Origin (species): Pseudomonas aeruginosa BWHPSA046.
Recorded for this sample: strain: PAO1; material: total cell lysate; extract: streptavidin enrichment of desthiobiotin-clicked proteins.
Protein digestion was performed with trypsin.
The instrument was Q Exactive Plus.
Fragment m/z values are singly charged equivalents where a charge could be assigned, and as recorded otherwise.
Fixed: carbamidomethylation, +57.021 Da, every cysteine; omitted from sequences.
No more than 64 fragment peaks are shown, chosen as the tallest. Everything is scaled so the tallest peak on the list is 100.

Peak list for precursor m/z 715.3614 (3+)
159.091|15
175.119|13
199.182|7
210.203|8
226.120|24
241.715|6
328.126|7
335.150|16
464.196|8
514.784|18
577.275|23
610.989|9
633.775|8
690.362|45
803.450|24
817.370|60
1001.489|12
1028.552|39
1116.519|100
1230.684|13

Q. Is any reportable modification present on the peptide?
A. No modification to report.

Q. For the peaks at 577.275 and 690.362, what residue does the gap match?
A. Gap 113.087: leucine or isoleucine (L/I), residue mass 113.084.

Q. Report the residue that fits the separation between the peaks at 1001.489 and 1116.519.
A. A gap of 115.030 fits aspartate (D), residue mass 115.027.

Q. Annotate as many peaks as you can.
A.
y1 175.119
internal PQ 226.120
y2 335.150
y3 464.196
y8++ 514.784
y4 577.275
y5 690.362
y6 803.450
b7 817.370
b9 1001.489
y8 1028.552
b10 1116.519

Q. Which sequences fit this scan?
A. DRLSETDLADPQLLLECR
Match probability: 99%

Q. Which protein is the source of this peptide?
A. N-succinylarginine dihydrolase (astB, O50175), residues 410 to 427.

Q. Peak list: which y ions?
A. y1, y2, y3, y4, y5, y6 and y8.

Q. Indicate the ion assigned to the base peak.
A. The annotation at m/z 1116.519 is b10, which stands for the first 10 residues (DRLSETDLAD), charge 1+.